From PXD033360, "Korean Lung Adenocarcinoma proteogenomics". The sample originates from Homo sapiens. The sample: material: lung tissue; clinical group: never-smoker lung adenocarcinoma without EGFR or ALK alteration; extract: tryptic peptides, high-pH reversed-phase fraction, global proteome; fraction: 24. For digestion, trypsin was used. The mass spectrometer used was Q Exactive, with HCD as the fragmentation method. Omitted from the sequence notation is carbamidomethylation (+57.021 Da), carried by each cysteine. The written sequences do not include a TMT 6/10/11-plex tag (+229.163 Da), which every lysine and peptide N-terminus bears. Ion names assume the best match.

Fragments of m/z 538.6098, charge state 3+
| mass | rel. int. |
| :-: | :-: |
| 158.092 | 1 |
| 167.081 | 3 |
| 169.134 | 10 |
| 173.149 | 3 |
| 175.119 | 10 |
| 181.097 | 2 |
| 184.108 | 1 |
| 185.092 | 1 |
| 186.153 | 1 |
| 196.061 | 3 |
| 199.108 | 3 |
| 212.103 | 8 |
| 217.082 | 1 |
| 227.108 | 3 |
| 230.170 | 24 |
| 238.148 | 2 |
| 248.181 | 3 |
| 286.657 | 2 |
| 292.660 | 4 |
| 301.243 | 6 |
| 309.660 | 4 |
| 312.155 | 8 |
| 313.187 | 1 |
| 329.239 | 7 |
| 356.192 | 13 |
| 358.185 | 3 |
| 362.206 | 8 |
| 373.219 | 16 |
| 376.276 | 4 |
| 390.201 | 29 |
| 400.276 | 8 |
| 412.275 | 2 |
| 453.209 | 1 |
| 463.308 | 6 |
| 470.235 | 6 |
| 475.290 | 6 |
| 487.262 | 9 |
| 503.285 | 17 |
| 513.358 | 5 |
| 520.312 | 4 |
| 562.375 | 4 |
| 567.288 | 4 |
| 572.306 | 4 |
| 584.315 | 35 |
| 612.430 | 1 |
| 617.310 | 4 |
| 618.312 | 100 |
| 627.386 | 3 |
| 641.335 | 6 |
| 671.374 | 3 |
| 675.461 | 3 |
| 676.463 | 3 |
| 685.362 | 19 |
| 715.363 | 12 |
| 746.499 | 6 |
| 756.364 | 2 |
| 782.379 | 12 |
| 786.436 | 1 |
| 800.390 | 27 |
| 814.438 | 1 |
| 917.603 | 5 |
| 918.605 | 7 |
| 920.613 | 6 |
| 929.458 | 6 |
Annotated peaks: y1 +R 175.119 | y3 +PT 373.219 | y4 +N 487.262 | y5 +P 584.315 | y5++ 292.660 | y6 +T 685.362 | y7 +D 800.390 | b1 +C 390.201 | b2 +L 503.285 | b3 +D 618.312 | b4 +P 715.363 | b5 +V 814.438 | b6 +D 929.458 | y1-NH3 158.092 | y3-NH3 356.192 | y4-NH3 470.235 | y5-NH3 567.288 | y7-H2O 782.379 | a1 362.206 | a2 475.290 | a5 786.436 | int(TP-H2O) 181.097 | int(PN-CO) 184.108 | int(TP) 199.108 | int(PN) 212.103 | int(DT) 217.082 | int(DPV) 312.155 | whole tag 230.170
Peptide call: CLDPVDTPNPTR
Assignment confidence: near certain, 99%
Mods: only the fixed ones | Elemental formula: C65[13C]4H113N18[15N]O23S | Precursor mass error: -0.4 ppm | Matched intensity: 73% | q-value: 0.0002 | Source protein: Antileukoproteinase (SLPI, P03973) | Position in protein: 72-83 | Observed mass: 1612.808 Da | Order not shown by the fragments: P10-T11